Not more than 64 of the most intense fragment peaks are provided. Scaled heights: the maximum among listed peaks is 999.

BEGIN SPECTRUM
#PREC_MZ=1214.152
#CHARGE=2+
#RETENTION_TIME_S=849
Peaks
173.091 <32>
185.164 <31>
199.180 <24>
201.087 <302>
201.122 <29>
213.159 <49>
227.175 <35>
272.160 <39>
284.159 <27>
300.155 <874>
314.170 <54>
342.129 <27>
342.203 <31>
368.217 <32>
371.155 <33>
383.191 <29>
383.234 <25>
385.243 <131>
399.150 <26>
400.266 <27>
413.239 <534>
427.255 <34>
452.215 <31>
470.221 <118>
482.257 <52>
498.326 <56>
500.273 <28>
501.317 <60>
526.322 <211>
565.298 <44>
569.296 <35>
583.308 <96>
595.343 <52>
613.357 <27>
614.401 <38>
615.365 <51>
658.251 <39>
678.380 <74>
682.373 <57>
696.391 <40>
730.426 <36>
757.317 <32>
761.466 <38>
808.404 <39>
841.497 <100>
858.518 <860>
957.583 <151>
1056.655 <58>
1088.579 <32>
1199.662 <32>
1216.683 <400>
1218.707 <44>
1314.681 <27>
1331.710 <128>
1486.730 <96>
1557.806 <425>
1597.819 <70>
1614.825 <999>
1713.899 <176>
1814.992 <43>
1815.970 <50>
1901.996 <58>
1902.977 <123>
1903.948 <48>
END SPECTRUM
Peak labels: {"y3": 400.266, "y4": 501.317, "y5": 614.401, "y6": 761.466, "y7": 858.518, "y8": 957.583, "y9": 1056.655, "y10": 1216.683, "y11": 1331.710, "y13": 1557.806, "y14": 1614.825, "y15": 1713.899, "b2": 201.087, "b3": 300.155, "b4": 413.239, "b5": 526.322, "b6": 613.357, "y7-17": 841.497, "y10-17": 1199.662, "y11-17": 1314.681, "b6-18": 595.343, "b7-18": 696.391, "a2": 173.091, "a3": 272.160, "a4": 385.243, "a5": 498.326, "int. VL-28": 185.164, "int. LI-28": 199.180, "int. IS": 201.122, "int. VL": 213.159, "int. LI": 227.175, "int. PED": 342.129, "int. EVL": 342.203, "int. VGPE": 383.191, "int. GPED": 399.150, "int. PFLTR": 615.365}
Rank 1: AEVLISTVGPEDC(cam)VVPFLTRPK (99%)
Mods: carbamidomethylation on C13; Explained intensity: 81%; Measured neutral mass: 2426.289 Da; Order not fixed by the main ion series: A1-E2, P10-E11, R20-K22

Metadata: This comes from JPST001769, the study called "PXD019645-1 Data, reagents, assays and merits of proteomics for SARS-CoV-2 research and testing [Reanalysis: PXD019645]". Protein digestion was performed with trypsin. Instrument used: Orbitrap Fusion Lumos.